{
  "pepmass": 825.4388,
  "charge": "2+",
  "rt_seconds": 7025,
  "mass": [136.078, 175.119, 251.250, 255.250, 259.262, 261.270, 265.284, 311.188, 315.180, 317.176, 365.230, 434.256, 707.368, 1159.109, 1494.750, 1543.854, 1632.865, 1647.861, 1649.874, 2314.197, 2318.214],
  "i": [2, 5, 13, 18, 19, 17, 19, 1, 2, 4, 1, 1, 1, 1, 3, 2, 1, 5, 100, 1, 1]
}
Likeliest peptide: (tmtpro)-EIC(cam)WNLQNIR (0.90)
Chemical formula: C66[13C]7H117N19[15N]2O20S; Matched intensity: 49%; Cleavages seen: 3 of 9; Observed mass: 1648.863 Da; Order taken from the database: I2-C3, W4-I9
Ion assignments:
  1649.874 parent
  175.119 y1
  434.256 b1
  707.368 b3

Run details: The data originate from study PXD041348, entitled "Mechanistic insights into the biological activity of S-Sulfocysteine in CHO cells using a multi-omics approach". The biological material was derived from Cricetulus griseus. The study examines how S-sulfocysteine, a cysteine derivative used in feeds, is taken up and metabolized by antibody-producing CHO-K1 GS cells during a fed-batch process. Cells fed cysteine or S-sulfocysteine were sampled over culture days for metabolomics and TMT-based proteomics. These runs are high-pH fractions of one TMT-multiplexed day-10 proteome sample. Sample conditions: run type: fraction series; strain: CHO-K1 GS; material: cells; extract: tryptic peptides, high pH reversed-phase fraction; fraction: fraction 3. Cleavage enzyme: trypsin. The instrument used was timsTOF Pro.